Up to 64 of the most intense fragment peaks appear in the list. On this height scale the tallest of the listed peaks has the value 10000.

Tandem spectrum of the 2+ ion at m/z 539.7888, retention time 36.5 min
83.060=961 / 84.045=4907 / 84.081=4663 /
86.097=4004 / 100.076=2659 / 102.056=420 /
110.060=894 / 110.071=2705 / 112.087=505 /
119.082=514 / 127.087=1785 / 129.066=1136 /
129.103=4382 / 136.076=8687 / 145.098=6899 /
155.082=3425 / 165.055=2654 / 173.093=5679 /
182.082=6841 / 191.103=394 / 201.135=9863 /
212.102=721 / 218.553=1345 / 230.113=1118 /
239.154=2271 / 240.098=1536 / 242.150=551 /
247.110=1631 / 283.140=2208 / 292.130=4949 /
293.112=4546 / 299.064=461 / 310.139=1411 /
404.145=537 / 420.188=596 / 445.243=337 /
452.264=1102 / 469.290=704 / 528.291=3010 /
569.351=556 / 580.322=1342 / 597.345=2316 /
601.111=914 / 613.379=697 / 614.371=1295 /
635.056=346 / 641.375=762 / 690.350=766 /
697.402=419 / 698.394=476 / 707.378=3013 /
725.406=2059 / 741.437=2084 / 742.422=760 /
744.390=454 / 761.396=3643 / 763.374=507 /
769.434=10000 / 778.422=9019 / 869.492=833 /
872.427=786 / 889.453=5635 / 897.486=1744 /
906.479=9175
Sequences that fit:
1. ATQARLQQY (99%)
Mods: none
Elemental formula: C46H75N15O15
Matched intensity: 66%
Cleavages seen: 7 of 8
From protein: Spindle and centriole-associated protein 1 (SPICE1, Q8N0Z3)
Protein positions: 427-435
Neutral mass: 1077.563 Da
Fragment assignments:
- imm(Q-NH3), 84.045
- imm(L/I), 86.097
- imm(R-NH3), 112.087
- imm(Y), 136.076
- a2, 145.098
- b2-H2O, 155.082
- b2, 173.093
- y1, 182.082
- internal TQ-H2O, 212.102
- internal TQ, 230.113
- internal LQ, 242.150
- b3-H2O, 283.140
- y2-H2O, 292.130
- y2-NH3, 293.112
- y2, 310.139
- y3-H2O, 420.188
- internal QARL, 469.290
- b5, 528.291
- a6, 613.379
- b6, 641.375
- y5-NH3, 690.350
- y5, 707.378
- a7, 741.437
- y6-NH3, 761.396
- b7, 769.434
- y6, 778.422
- a8, 869.492
- y7-NH3, 889.453
- b8, 897.486
- y7, 906.479

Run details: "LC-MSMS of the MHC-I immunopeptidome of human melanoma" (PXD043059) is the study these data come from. In terms of species, the sample is from Homo sapiens. Recorded for this sample: extract: MHC class I immunoprecipitated peptides. Protease treatment was omitted before the peptides were measured. Acquisition was done on orbitrap.